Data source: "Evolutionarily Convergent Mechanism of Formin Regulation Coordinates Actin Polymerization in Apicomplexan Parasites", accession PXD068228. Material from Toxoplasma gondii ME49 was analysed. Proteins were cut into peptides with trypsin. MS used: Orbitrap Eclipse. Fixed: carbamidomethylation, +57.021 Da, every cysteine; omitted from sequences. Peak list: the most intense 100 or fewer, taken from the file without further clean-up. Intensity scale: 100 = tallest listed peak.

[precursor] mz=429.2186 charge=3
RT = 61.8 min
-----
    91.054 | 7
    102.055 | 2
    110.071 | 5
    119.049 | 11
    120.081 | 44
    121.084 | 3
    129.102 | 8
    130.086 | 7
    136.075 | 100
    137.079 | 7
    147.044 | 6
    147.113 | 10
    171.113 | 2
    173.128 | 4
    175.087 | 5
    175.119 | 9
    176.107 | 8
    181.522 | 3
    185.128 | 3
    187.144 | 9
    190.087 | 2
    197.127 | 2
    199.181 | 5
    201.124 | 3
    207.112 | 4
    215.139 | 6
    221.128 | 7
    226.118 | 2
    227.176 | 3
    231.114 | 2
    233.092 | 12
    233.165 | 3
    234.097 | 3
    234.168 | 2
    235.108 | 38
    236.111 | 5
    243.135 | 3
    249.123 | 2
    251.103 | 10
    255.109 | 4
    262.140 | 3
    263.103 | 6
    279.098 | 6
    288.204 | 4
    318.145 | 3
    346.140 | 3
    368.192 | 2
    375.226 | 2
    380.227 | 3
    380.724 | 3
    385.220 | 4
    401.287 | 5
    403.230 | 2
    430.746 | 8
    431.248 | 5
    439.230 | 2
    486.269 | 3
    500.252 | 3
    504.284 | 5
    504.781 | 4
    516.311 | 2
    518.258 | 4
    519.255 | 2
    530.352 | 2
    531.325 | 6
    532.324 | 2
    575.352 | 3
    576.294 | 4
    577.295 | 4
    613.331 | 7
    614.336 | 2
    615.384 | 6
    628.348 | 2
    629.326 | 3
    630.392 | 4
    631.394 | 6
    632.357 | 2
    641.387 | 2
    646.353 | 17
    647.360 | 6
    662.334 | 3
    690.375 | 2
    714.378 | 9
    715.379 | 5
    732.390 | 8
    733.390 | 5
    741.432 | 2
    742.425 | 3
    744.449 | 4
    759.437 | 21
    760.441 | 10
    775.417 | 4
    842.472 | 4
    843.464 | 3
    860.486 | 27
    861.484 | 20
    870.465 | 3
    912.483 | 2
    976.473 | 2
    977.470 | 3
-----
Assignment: YDFTLDRLDK - very strong
PTMs: none | Elemental formula: C58H88N14O19 | Calculated monoisotopic mass: 1284.6350 Da | Share of listed intensity explained: 62% | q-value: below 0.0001 | Order not shown by the fragments: Y1-D2
Fragment assignments: 120.081 is Imm-F, 121.084 is Imm-F 13C, 129.102 is y1-H2O, 130.086 is y1-NH3, 136.075 is Imm-Y, 137.079 is Imm-Y 13C, 147.113 is y1, 187.144 is int. TL-CO, 197.127 is int. TL-H2O, 215.139 is int. TL, 221.128 is int. FT-CO, 231.114 is int. FT-H2O, 235.108 is int. DF-CO, 236.111 is int. DF-CO 13C, 249.123 is int. FT, 251.103 is a2, 262.140 is y2, 263.103 is int. DF, 279.098 is b2, 375.226 is y3, 380.227 is y6 2+, 385.220 is int. LDR, 486.269 is int. TLDR, 504.284 is y8 2+, 504.781 is y8 2+ 13C, 531.325 is y4, 532.324 is y4 13C, 628.348 is y5-H2O, 629.326 is y5-NH3, 646.353 is y5, 647.360 is y5 13C, 741.432 is y6-H2O, 759.437 is y6, 760.441 is y6 13C, 842.472 is y7-H2O, 843.464 is y7-NH3, 860.486 is y7, 861.484 is y7 13C